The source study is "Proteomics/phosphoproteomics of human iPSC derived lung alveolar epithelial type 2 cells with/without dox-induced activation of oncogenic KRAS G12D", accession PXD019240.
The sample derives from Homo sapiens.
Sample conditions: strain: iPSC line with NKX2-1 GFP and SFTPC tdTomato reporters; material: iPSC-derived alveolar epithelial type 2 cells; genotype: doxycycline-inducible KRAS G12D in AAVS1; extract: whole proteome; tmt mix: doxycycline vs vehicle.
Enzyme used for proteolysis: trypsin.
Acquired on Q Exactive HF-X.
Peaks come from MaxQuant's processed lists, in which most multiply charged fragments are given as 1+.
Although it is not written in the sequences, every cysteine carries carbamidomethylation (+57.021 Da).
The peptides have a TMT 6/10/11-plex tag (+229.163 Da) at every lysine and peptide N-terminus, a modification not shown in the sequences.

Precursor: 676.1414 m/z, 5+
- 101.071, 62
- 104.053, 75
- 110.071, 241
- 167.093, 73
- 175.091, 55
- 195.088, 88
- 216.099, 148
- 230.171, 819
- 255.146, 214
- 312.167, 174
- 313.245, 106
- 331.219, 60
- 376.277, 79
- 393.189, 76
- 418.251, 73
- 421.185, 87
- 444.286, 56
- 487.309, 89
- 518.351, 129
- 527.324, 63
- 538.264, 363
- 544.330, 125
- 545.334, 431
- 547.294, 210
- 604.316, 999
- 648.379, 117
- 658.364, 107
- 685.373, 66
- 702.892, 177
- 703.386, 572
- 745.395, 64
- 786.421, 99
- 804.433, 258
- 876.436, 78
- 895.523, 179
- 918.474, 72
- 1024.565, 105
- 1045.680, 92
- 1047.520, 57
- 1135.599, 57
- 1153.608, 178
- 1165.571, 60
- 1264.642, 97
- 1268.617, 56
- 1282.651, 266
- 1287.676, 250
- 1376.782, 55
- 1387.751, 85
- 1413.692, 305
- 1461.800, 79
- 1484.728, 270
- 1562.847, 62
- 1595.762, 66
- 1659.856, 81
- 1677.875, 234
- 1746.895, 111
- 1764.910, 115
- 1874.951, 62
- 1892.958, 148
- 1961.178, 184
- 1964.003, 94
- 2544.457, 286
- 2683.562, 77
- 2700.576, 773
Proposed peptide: TSEGVTNEKGTDSQAMEEEKPEGHV
Match probability: 99%
PTMs: only the fixed ones | Calculated mass: 3375.6709 Da | Mass error: -0.1 ppm | Share of listed intensity explained: 72% | Source protein: Peptidyl-prolyl cis-trans isomerase FKBP5 (FKBP5, Q13451) | Organism: Homo sapiens
Fragment annotation: 255.146 y2+, 312.167 y3+, 538.264 y5+, 895.523 y6+, 1024.565 y7+, 1153.608 y8+, 1282.651 y9+, 1413.692 y10+, 1484.728 y11+, 331.219 b1+, 418.251 b2+, 547.294 b3+, 604.316 b4+, 703.386 b5+, 804.433 b6+, 918.474 b7+, 1047.520 b8+, 702.892 b9++, 1461.800 b10+, 1562.847 b11+, 1677.875 b12+, 1764.910 b13+, 1892.958 b14+, 1964.003 b15+, 1135.599 y8-H2O+, 1264.642 y9-H2O+, 1595.762 y12-NH3+, 685.373 b5-H2O+, 786.421 b6-H2O+, 1387.751 b9-NH3+, 1659.856 b12-H2O+, 1746.895 b13-H2O+, 1874.951 b14-H2O+, 167.093 GH-CO internal, 195.088 GH internal, 216.099 TN internal, 421.185 PEGH internal, 487.309 EK internal, 544.330 EKG internal, 745.395 EEEK internal, 101.071 Imm-Q, 104.053 Imm-M, 110.071 Imm-H, 230.171 tag ion